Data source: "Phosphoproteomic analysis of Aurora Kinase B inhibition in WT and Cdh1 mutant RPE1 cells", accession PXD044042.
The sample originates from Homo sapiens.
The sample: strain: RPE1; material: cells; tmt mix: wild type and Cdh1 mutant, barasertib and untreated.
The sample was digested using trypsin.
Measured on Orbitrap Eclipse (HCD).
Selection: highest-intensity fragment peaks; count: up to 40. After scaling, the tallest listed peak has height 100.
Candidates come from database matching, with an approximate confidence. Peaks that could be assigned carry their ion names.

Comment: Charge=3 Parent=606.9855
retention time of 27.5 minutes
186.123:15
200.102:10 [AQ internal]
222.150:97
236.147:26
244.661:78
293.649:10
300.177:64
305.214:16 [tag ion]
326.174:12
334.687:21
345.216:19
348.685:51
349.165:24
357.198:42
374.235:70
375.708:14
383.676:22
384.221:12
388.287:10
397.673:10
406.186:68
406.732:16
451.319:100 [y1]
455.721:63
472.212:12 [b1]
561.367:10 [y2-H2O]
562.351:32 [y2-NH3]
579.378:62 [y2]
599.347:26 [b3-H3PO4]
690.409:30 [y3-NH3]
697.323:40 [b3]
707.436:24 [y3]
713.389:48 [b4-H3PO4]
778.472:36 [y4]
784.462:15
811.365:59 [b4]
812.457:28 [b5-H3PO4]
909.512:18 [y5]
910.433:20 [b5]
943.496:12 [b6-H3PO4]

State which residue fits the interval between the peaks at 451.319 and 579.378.
The distance between the peaks is 128.059, which fits the residue mass of glutamine (Q), 128.059.

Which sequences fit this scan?
(tmtpro)-S(ph)PQNVMAQQK(tmtpro)
Conf.: confident, 99%

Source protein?
UPF0606 protein KIAA1549L (KIAA1549L, Q6ZVL6), residues 1310 to 1319.

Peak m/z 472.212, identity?
Peak m/z 472.212 -> b1: the first residue (S), charge 1+.